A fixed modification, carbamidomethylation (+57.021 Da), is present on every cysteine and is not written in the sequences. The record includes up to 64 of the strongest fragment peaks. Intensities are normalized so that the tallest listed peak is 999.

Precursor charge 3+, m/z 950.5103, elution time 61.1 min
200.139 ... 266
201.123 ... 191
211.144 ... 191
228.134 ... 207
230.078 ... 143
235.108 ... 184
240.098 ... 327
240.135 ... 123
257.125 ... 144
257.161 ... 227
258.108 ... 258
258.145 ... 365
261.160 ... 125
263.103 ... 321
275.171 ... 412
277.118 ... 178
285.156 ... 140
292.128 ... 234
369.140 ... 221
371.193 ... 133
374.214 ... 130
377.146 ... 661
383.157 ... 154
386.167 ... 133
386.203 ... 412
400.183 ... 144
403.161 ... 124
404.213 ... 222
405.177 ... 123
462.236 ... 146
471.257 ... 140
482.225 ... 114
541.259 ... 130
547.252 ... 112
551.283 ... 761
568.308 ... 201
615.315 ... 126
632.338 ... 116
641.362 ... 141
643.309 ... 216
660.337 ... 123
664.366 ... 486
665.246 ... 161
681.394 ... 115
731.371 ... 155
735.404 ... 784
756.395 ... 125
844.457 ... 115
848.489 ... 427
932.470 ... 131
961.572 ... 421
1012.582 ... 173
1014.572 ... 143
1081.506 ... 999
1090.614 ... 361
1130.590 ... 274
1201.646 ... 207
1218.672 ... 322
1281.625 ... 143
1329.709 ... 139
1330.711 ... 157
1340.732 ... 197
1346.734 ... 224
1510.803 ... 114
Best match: FDNLGIIKNDPLYQQELLALFEQK, 99%
Theoretical neutral mass: 2848.5011 Da
Error: +2.8 ppm
Share of listed intensity explained: 73%
Bond coverage: 16 of 23
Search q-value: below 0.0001
Protein: Polysaccharide biosynthesis protein (VSAL_I0172, B6EPC9)
Protein positions: 334-357
Organism: Aliivibrio salmonicida
Order taken from the database: F1-D2, L4-G5, I7-D10, P11-L12, Q23-K24
Annotated peaks:
200.139 ... 266 [internal NL-CO]
201.123 ... 191 [n/a]
211.144 ... 191 [internal PL]
228.134 ... 207 [internal NL]
230.078 ... 143 [internal DN]
235.108 ... 184 [a2]
240.098 ... 327 [internal QE-H2O]
240.135 ... 123 [n/a]
257.125 ... 144 [internal QQ]
257.161 ... 227 [y2-H2O]
258.108 ... 258 [internal QE]
258.145 ... 365 [y2-NH3]
261.160 ... 125 [internal LF]
263.103 ... 321 [b2]
275.171 ... 412 [y2]
277.118 ... 178 [internal FE]
285.156 ... 140 [internal NLG]
292.128 ... 234 [internal YQ]
369.140 ... 221 [n/a]
371.193 ... 133 [internal QEL]
374.214 ... 130 [n/a]
377.146 ... 661 [b3]
383.157 ... 154 [n/a]
386.167 ... 133 [internal QQE]
386.203 ... 412 [y3-H2O]
400.183 ... 144 [internal DNLG]
403.161 ... 124 [n/a]
404.213 ... 222 [y3]
405.177 ... 123 [internal FEQ]
462.236 ... 146 [n/a]
471.257 ... 140 [internal IKND]
482.225 ... 114 [n/a]
541.259 ... 130 [n/a]
547.252 ... 112 [b5]
551.283 ... 761 [y4]
568.308 ... 201 [n/a]
615.315 ... 126 [n/a]
632.338 ... 116 [a6]
641.362 ... 141 [n/a]
643.309 ... 216 [b6-NH3]
660.337 ... 123 [b6]
664.366 ... 486 [y5]
665.246 ... 161 [n/a]
681.394 ... 115 [n/a]
731.371 ... 155 [n/a]
735.404 ... 784 [y6]
756.395 ... 125 [b7-NH3]
844.457 ... 115 [n/a]
848.489 ... 427 [y7]
932.470 ... 131 [n/a]
961.572 ... 421 [y8]
1012.582 ... 173 [n/a]
1014.572 ... 143 [n/a]
1081.506 ... 999 [n/a]
1090.614 ... 361 [y9]
1130.590 ... 274 [b10]
1201.646 ... 207 [y10-NH3]
1218.672 ... 322 [y10]
1281.625 ... 143 [n/a]
1329.709 ... 139 [y11-NH3]
1330.711 ... 157 [y11-NH3+i]
1340.732 ... 197 [b12]
1346.734 ... 224 [y11]
1510.803 ... 114 [n/a]

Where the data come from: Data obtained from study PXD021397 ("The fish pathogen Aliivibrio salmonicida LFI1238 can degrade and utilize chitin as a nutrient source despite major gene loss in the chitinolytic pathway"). The material is from Aliivibrio salmonicida LFI1238. Sample details: strain: LFI1238; medium: minimal medium with 1% beta-chitin as sole carbon source; time: mid-exponential phase. Protein cleavage by trypsin. Fragment spectra were generated by HCD and measured on Q Exactive.